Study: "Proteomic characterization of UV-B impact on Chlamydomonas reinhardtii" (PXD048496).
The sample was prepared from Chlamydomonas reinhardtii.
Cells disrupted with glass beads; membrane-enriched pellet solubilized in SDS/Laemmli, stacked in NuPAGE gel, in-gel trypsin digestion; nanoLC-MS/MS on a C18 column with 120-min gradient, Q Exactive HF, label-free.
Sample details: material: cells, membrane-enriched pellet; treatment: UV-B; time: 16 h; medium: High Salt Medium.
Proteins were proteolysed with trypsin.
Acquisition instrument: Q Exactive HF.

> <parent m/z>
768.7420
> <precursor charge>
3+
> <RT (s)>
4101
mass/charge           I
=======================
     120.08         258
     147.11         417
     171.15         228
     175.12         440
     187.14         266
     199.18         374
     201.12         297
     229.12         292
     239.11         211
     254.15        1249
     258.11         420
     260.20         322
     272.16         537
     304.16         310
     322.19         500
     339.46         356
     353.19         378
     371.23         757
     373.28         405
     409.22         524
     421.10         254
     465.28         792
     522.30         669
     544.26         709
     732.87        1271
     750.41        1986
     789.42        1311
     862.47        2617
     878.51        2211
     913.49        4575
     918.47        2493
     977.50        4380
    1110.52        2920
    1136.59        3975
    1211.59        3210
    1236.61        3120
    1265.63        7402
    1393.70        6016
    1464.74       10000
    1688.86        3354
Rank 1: ASIVVEQLAQEEEKEVIYAR
Estimated confidence: 99%
PTMs: none
Explained intensity: 59%
Bonds covered: 12 of 19
From protein: Uncharacterized protein (CHLRE_06g291550v5, A0A2K3DQA0)
Position in protein: 73-92
Observed mass: 2303.204 Da
Order not shown by the fragments: A1-I3, V5-Q7, E15-V16, Y18-A19
Fragment ions: 175.12 [y1], 201.12 [internal-SI], 229.12 [internal-VE], 254.15 [b3-H2O], 258.11 [internal-EQ], 272.16 [b3], 371.23 [b4], 409.22 [y3], 522.30 [y4], 732.87 [y12++], 750.41 [y6], 789.42 [y13++], 878.51 [y7], 1136.59 [y9], 1265.63 [y10], 1393.70 [y11], 1464.74 [y12], 1688.86 [y14-NH3]